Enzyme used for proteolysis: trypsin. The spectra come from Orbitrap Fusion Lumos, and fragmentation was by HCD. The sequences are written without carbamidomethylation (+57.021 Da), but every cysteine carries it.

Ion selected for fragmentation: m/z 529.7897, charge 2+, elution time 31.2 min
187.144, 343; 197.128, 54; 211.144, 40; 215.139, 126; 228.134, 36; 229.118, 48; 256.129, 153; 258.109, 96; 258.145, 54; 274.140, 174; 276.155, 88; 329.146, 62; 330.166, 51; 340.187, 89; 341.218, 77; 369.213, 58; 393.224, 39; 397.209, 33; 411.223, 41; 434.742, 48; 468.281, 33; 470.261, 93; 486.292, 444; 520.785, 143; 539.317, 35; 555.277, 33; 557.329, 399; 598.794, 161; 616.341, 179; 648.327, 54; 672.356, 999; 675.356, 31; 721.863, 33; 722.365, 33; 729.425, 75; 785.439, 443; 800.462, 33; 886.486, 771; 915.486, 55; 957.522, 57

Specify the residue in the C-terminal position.
Lysine [K].

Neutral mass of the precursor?
The value is 1057.565 Da, the product of (m/z − 1.00728) and 2.

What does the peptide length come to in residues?
A total of 10 residues.

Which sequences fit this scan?
TATLDAPLEK
Match confidence: confident

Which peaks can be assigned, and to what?
* 276.16 = y2
* 486.29 = y4
* 557.33 = y5
* 672.36 = y6
* 785.44 = y7
* 393.22 = y7^2+
* 886.49 = y8
* 957.52 = y9
* 274.14 = b3
* 258.15 = y2-H2O
* 468.28 = y4-H2O
* 539.32 = y5-H2O
* 434.74 = y8-H2O^2+
* 470.26 = y9-H2O^2+
* 256.13 = b3-H2O
* 369.21 = b4-H2O
* 555.28 = b6-H2O
* 520.79 = p-H2O^2+
* 187.14 = int(TL-CO)
* 197.13 = int(TL-H2O)
* 211.14 = int(PL)
* 215.14 = int(TL)
* 229.12 = int(LD)
* 330.17 = int(TLD)
* 340.19 = int(PLE)
* 397.21 = int(LDAP)
* 411.22 = int(APLE)

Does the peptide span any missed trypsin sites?
No site was missed.